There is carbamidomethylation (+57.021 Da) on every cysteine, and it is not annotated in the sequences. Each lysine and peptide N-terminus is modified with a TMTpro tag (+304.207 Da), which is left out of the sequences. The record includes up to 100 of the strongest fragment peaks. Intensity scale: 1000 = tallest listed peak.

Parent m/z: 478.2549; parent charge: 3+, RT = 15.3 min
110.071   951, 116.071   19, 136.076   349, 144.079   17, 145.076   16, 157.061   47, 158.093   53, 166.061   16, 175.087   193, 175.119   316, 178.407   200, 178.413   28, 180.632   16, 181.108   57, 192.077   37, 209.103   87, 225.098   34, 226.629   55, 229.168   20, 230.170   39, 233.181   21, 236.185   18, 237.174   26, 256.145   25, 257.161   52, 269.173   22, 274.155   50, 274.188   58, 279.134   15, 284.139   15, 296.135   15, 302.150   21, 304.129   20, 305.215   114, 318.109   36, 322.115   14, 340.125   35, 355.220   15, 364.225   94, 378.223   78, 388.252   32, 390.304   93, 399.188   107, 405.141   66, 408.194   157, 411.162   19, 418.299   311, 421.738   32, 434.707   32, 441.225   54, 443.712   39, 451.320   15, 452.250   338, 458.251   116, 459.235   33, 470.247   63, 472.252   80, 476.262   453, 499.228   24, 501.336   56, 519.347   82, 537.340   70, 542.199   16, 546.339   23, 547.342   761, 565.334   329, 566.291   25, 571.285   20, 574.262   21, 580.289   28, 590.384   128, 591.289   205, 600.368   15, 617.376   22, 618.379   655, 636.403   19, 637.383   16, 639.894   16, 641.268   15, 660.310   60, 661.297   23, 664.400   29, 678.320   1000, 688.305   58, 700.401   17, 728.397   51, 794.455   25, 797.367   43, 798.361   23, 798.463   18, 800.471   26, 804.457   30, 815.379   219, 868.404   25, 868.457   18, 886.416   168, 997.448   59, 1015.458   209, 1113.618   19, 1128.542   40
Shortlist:
1) LEAHSDW(+15.99)VR (probable, 90%)
Modified residues: oxidation on W7
Molecular formula: C57[13C]7H98N16[15N]2O19
Calculated mass: 1431.7431 Da
Mass error: -0.2 ppm
Backbone bonds with an ion: 8 of 8
Measured neutral mass: 1431.743 Da
Order not fixed by the main ion series: none
Annotated peaks: 110.071 -> imm(H); 158.093 -> y1-NH3; 175.119 -> y1; 181.108 -> AH-CO internal; 209.103 -> AH internal; 225.098 -> HS internal; 257.161 -> y2-NH3; 274.155 -> W(+15.99)V-CO internal; 274.188 -> y2; 296.135 -> AHS internal; 302.150 -> W(+15.99)V internal; 305.215 -> cleaved tag; 318.109 -> DW(+15.99) internal; 322.115 -> HSD-H2O internal; 340.125 -> HSD internal; 378.223 -> b4²⁺; 390.304 -> a1; 399.188 -> y6-H2O²⁺; 405.141 -> SDW(+15.99) internal; 408.194 -> y6²⁺; 411.162 -> AHSD internal; 418.299 -> b1; 421.738 -> b5²⁺; 434.707 -> y7-H2O²⁺; 443.712 -> y7²⁺; 458.251 -> y3-H2O; 459.235 -> y3-NH3; 470.247 -> b6-H2O²⁺; 472.252 -> p-H2O³⁺; 476.262 -> y3; 499.228 -> y8-H2O²⁺; 519.347 -> a2; 542.199 -> HSDW(+15.99) internal; 547.342 -> b2; 571.285 -> b7-H2O²⁺; 574.262 -> y4-NH3; 580.289 -> b7²⁺; 590.384 -> a3; 591.289 -> y4; 600.368 -> b3-H2O; 618.379 -> b3; 660.310 -> y5-H2O; 661.297 -> y5-NH3; 678.320 -> y5; 797.367 -> y6-H2O; 798.361 -> y6-NH3; 815.379 -> y6; 868.404 -> y7-H2O; 886.416 -> y7; 997.448 -> y8-H2O; 1015.458 -> y8

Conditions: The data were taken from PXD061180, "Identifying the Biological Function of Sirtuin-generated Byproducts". The sample was prepared from Homo sapiens. Sample details: strain: HCT116; material: cell lysate; extract: soluble fraction after 48-58 °C heat gradient; multiplexed treatments: water control, O-acetyl-ADP-ribose, ADP-ribose, nicotinamide, NAD, AMP (1 mM each). For digestion, trypsin was used. Fragmentation: HCD; instrument: Orbitrap Fusion Lumos.